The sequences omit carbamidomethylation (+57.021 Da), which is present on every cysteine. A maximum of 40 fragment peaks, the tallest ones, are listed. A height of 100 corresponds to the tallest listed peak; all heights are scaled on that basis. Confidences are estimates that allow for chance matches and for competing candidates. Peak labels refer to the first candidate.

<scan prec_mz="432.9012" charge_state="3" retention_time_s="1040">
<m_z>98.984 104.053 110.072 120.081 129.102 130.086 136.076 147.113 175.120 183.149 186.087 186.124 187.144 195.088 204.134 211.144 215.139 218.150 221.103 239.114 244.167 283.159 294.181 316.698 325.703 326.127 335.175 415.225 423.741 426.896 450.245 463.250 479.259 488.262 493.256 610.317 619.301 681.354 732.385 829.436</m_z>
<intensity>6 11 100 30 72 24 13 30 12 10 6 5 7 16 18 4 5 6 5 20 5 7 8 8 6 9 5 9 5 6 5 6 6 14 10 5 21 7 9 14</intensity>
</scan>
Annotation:
- y1, 147.113
- y2, 294.181
- y4, 488.262
- y5, 619.301
- y6, 732.385
- y7, 829.436
- y7^2+, 415.225
- b2, 239.114
- b5^2+, 283.159
- y1-H2O, 129.102
- y1-NH3, 130.086
- b2-H2O, 221.103
- b4-H2O, 450.245
- b9-H2O^2+, 493.256
- prec-H2O^3+, 426.896
- int. PL-CO, 183.149
- int. GH, 195.088
- int. PL, 211.144
- int. MGH, 326.127
- immonium M, 104.053
- immonium H, 110.072
- immonium F, 120.081
Assignment: HTTKPLMGHFK
P(correct): 99%
PTMs: none
Elemental formula: C59H93N17O14S
Calculated mass: 1295.6809 Da
Matched intensity: 77%
Backbone bonds with an ion: 7 of 10
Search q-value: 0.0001
Measured neutral mass: 1295.682 Da

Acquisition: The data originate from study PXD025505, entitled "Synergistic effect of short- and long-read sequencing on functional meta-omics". Recorded for this sample: organism: human gut metagenome; material: feces; clinical group: healthy; extract: protein fraction from sequential DNA/RNA/protein extraction, in-gel tryptic digest. Digest: trypsin. Spectra from Q Exactive HF.